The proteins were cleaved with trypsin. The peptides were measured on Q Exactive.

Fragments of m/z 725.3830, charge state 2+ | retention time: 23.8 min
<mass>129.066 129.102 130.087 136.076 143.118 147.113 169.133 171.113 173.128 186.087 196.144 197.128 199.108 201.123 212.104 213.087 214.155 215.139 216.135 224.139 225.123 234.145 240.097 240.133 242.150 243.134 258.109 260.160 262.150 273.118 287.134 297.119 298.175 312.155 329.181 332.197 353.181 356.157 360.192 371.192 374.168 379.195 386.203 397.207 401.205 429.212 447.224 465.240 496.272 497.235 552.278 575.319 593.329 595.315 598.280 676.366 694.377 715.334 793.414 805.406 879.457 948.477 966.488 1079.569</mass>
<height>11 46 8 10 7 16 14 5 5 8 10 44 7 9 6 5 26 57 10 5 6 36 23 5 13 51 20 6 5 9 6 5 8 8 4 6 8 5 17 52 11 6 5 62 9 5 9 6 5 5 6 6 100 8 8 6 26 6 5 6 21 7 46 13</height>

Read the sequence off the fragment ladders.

The 2+ precursor at m/z 725.3830 corresponds to a neutral mass of 1448.751 Da.

For the y series, read from the C-terminus and start from water plus a proton (19.018):
y1 147.113: +128.095 = K
y2 234.145: +87.032 = S
y3 397.207: +163.062 = Y
y4 496.272: +99.065 = V
y5 593.329: +97.057 = P
y6 694.377: +101.048 = T
y8 879.457: +185.080 = possibly A + N, or G + Q
y9 966.488: +87.031 = S
y10 1079.569: +113.081 = L/I
Between the last y ion and the whole peptide (MH+): 370.19 = an unassigned stretch

Starting from a proton (1.007), the b series reads from the N-terminus:
b2 243.134: +242.127 = possibly E + L/I, or K + N
b3 371.192: +128.058 = Q

The steps fix <242.127>QLS<185.080>TPVYSK, where a mass stands for residues that they leave open. I and L are not distinguished.

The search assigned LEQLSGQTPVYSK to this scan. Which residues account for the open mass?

- LE: calculated 242.127, observed 242.127
- GQ: calculated 185.080, observed 185.080
Whole peptide: calculated 1448.751 Da, measured 1448.751.

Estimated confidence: 99%
Interpreted peaks: 147.113 y(1), 234.145 y(2), 397.207 y(3), 496.272 y(4), 593.329 y(5), 694.377 y(6), 879.457 y(8), 966.488 y(9), 1079.569 y(10), 243.134 b(2), 371.192 b(3), 129.102 y(1)-H2O, 130.087 y(1)-NH3, 216.135 y(2)-H2O, 379.195 y(3)-H2O, 575.319 y(5)-H2O, 676.366 y(6)-H2O, 805.406 y(7)-NH3, 948.477 y(9)-H2O, 595.315 y(11)-H2O^2, 225.123 b(2)-H2O, 353.181 b(3)-H2O, 215.139 a(2), 169.133 internal PV-CO, 171.113 internal TP-CO, 173.128 internal LS-CO, 186.087 internal GQ, 197.128 internal PV, 199.108 internal TP, 201.123 internal LS, 214.155 internal QL-CO, 240.097 internal EQ-H2O, 242.150 internal QL, 258.109 internal EQ, 273.118 internal SGQ, 287.134 internal GQT, 298.175 internal TPV, 329.181 internal QLS, 360.192 internal PVY, 374.168 internal SGQT, 386.203 internal QLSG, 447.224 internal PVYS, 136.076 Imm-Y